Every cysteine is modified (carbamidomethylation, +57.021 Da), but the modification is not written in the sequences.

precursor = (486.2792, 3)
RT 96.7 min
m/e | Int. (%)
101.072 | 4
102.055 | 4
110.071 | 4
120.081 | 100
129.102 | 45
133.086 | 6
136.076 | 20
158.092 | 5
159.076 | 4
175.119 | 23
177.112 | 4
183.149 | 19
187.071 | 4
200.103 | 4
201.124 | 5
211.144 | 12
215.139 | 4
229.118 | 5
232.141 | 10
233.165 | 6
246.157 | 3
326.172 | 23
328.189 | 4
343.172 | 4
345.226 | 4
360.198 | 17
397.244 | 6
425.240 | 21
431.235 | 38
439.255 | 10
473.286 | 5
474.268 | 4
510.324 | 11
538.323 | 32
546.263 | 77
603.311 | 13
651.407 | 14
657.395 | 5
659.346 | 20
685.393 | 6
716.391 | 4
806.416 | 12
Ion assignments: y1 +R = 175.119, y2 +G = 232.141, y3 +Q = 360.198, y4 +A = 431.235, y5 +D = 546.263, y6 +L = 659.346, y7 +F = 806.416, b2 +IP = 211.144, b4 +ID = 439.255, b5 +V = 538.323, b6 +L = 651.407, y1-NH3 = 158.092, y3-NH3 = 343.172, a2 = 183.149, a5 = 510.324, DA-CO internal = 159.076, DA internal = 187.071, AQ internal = 200.103, ID-CO internal = 201.124, ID internal = 229.118, PID internal = 326.172, IDV internal = 328.189, PIDV internal = 425.240, PIDVLF internal = 685.393, immonium Q = 101.072, immonium F = 120.081
Peptide: IPIDVLFLDAQGR
Confidence in the match: secure
Also possible: -
PTMs: none
Theoretical neutral mass: 1455.8086 Da
Intensity explained: 78%
Bond coverage: 10 of 12
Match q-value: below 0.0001
Protein's organism: Myxococcus xanthus
Observed mass: 1455.816 Da

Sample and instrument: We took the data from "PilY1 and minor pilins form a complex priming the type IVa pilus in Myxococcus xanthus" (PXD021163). Origin (species): Myxococcus xanthus DK 1622. Recorded for this sample: strain: DK1622 derivative. Peptides were generated by digestion with trypsin. Acquired on Q Exactive.